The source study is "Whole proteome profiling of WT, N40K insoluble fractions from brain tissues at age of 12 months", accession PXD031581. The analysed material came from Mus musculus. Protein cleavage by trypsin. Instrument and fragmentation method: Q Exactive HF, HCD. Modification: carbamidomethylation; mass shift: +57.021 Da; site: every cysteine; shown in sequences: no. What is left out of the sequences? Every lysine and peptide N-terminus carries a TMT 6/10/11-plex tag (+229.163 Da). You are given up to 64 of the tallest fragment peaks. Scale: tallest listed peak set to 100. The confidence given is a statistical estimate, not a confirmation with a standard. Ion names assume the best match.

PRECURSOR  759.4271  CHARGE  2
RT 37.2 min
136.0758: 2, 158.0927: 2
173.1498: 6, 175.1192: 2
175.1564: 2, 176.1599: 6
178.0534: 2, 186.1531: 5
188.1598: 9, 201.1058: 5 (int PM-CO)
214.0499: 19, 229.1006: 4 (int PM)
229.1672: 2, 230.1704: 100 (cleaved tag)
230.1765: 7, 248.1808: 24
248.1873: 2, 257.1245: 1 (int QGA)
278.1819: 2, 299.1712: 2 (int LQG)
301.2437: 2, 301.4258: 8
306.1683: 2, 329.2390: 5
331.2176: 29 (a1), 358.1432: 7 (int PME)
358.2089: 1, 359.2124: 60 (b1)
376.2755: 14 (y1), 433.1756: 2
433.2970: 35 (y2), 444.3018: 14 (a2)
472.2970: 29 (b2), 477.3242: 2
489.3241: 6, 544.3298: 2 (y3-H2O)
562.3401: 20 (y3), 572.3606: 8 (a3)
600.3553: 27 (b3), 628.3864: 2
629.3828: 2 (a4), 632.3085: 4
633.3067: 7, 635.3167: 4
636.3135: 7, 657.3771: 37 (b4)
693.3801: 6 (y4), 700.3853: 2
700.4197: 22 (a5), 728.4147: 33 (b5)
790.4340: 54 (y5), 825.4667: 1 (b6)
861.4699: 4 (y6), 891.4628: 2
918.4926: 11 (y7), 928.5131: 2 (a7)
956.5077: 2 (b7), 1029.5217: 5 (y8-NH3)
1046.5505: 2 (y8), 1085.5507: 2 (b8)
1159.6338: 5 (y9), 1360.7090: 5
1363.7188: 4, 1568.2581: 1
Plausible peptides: {"ELQGAPMEGK": "99%"}
Modifications: only the fixed ones | Molecular formula: C60[13C]8H114N14[15N]2O20S | Monoisotopic mass: 1516.8325 Da | Share of listed intensity explained: 78% | Source protein: Phosphoprotein associated with glycosphingolipid-enriched microdomains 1 (Pag1, Q3U1F9) | Position in protein: 209-218 | Species: Mus musculus